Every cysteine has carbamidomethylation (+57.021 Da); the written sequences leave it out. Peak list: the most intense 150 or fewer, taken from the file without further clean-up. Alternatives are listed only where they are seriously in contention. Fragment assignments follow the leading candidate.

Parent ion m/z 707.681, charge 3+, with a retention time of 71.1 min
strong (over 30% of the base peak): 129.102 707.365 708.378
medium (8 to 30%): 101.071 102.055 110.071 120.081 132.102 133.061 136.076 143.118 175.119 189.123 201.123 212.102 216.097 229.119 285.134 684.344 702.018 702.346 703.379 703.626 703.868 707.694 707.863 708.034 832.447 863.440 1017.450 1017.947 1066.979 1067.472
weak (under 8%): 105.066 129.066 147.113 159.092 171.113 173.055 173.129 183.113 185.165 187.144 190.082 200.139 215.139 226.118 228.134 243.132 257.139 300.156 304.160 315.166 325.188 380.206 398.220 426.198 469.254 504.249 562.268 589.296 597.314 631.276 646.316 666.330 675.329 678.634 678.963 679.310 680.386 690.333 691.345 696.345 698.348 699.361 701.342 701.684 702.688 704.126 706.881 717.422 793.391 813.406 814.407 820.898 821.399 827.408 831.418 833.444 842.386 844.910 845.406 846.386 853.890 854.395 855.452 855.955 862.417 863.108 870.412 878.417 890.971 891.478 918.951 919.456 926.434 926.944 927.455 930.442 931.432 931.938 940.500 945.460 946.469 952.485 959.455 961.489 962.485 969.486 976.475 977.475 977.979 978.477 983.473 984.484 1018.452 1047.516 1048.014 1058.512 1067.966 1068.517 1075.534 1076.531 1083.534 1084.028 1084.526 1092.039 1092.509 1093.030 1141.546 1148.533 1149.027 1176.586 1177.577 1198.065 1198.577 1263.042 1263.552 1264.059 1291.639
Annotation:
mz,ion
175.12,y1 +R
717.42,y6
832.45,y7 +D
961.49,y8 +E
1075.53,y9 +N
1176.59,y10 +T
862.42,y15++
918.95,y16++ +L
285.13,b2 +HF
398.22,b3 +L
469.25,b4 +A
597.31,b5 +Q
684.34,b6 +S
831.42,b7 +F
945.46,b8 +N
200.14,y3-NH3++
1058.51,y9-NH3
853.89,y15-NH3++
983.47,y17-H2O++
380.21,b3-H2O
666.33,b6-H2O
813.41,b7-H2O
257.14,a2
702.02,p-NH3+++
101.07,immonium Q
102.06,immonium E
110.07,immonium H
120.08,immonium F
702.35,p-NH3+++ iso1
814.41,b7-H2O iso1
833.44,y7 iso1
854.40,y15-NH3++ iso1
919.46,y16++ iso1
946.47,b8 iso1
962.49,y8 iso1
1076.53,y9 iso1
Top hit: HFLAQSFNTNEDTAEKLR 0.99
Modified residues: none
Calculated monoisotopic mass: 2120.0287 Da
Bond coverage: 12 of 17
Observed mass: 2120.021 Da
Residues the ladder does not order: H1-F2, T13-L17

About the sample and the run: Conditions of this sample: material: tempeh; extract: SDS lysate, S-Trap tryptic peptides. Proteins were proteolysed with trypsin. The instrument was Orbitrap Exploris 480, and the fragmentation method was HCD.